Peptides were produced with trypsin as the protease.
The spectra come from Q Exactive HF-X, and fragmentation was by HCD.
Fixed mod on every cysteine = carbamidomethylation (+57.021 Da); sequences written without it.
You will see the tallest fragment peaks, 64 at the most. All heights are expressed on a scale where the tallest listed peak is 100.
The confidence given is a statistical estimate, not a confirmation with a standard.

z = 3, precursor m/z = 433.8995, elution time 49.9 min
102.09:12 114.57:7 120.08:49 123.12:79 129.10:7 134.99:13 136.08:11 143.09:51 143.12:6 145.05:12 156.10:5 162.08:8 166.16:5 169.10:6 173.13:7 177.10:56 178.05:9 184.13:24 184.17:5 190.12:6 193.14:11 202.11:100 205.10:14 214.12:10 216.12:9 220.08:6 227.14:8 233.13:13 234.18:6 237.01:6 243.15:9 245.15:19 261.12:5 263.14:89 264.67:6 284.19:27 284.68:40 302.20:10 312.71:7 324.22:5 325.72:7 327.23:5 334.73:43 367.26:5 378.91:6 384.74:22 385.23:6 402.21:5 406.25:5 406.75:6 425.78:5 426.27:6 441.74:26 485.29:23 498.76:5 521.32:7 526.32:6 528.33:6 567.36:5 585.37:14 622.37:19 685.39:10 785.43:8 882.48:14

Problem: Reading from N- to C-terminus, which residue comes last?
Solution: Lysine, i.e. K.

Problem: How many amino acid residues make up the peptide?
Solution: It has 11 residues.

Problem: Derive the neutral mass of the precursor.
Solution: 1298.677 Da; that is (m/z − 1.00728) times 3.

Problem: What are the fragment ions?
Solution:
y4+ 521.32
y5+ 622.37
y6+ 785.43
y7+ 882.48
y7++ 441.74
y8++ 498.76
b2+ 205.10
y1-H2O+ 129.10
a2+ 177.10
imm. F 120.08
imm. Y 136.08

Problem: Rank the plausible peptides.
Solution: GFVNPYTAFRK
P(correct): 0.99
Next best: none

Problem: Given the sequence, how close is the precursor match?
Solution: From the calculated m/z, 433.8997, an error of -0.4 ppm follows.

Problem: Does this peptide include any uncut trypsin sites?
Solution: No cut occurred after R10, so the count is 1.